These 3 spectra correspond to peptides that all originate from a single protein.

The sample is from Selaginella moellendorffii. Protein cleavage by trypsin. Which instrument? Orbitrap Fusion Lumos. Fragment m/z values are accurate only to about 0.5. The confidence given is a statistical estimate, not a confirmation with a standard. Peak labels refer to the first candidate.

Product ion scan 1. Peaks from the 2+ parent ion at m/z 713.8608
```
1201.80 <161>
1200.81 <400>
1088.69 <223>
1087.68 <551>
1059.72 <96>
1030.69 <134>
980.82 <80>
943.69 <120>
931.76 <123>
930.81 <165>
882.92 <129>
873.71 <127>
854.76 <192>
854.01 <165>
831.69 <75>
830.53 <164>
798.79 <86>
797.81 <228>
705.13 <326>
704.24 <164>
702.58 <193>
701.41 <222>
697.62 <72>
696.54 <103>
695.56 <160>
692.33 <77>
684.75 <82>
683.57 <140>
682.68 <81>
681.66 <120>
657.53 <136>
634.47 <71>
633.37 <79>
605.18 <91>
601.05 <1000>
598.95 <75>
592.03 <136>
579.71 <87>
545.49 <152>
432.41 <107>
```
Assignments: y(5) = 683.57 | y(6) +M(+15.99) = 830.53 | y(7) +I = 943.69 | y(8) +S = 1030.69 | y(9) +G = 1087.68 | y(10) +I = 1200.81 | y(10)++ = 601.05 | y(11)++ +L = 657.53 | b(8) = 873.71 | p-H2O++ = 705.13 | y(5) 13C = 684.75 | y(6) 13C = 831.69 | y(9) 13C = 1088.69 | y(10) 13C = 1201.80
First choice: ILIGSIM(+15.99)EEYDK (confidence 99%)

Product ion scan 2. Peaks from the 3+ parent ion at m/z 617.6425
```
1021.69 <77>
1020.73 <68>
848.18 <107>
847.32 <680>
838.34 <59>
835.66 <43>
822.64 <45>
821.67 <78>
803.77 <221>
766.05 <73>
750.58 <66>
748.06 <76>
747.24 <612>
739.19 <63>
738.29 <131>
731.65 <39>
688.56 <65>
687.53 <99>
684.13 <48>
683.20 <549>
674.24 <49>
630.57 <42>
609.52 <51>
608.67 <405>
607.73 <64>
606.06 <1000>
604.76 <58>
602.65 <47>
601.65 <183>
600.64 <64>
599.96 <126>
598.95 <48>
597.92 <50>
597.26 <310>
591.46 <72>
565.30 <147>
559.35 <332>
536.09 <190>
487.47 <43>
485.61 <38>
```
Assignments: y(10)++ = 601.65 | y(11)++ +Y = 683.20 | y(12)++ +Q = 747.24 | y(13)++ +L = 803.77 | y(14)++ +S = 847.32 | y(14)+++ = 565.30 | y(9)++ or y(13)+++ = 536.09 | y(12)-H2O++ or y(12)-NH3++ = 738.29
First choice: GTSLQYMTTHTDLVQR (confidence 99%)

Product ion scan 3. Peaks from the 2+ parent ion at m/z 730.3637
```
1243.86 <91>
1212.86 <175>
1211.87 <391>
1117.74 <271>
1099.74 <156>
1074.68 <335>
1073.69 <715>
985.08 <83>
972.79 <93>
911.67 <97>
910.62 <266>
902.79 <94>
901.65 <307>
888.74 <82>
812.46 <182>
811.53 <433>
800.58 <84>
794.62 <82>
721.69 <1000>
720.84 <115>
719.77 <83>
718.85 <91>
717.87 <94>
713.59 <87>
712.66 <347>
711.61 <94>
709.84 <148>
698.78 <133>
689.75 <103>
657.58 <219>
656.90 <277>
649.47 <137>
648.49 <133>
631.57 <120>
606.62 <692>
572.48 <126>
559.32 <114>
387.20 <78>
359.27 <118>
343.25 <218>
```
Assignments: y(3) +PAR = 343.25 | y(5) +TQ = 572.48 | y(7) +DI = 800.58 | y(8) +T = 901.65 | y(11) +PNV = 1211.87 | y(11)++ = 606.62 | y(12)++ +T = 656.90 | b(5) = 559.32 | b(8) +TDI = 888.74 | b(10) +TQ = 1117.74 | b(10)-H2O = 1099.74 | p-H2O++ = 721.69 | y(8) 13C = 902.79 | y(11) 13C = 1212.86
First choice: M(+15.99)TPNVTDITQPAR (confidence 99%)

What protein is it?
dihydropyrimidine dehydrogenase (NADP(+)) (SELMODRAFT_80950, D8QYS2).

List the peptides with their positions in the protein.
ILIGSIMEEYDK (140-151), MTPNVTDITQPAR (214-226), GTSLQYMTTHTDLVQR (360-375).

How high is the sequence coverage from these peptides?
That is 41 of 411 residues, so 10%.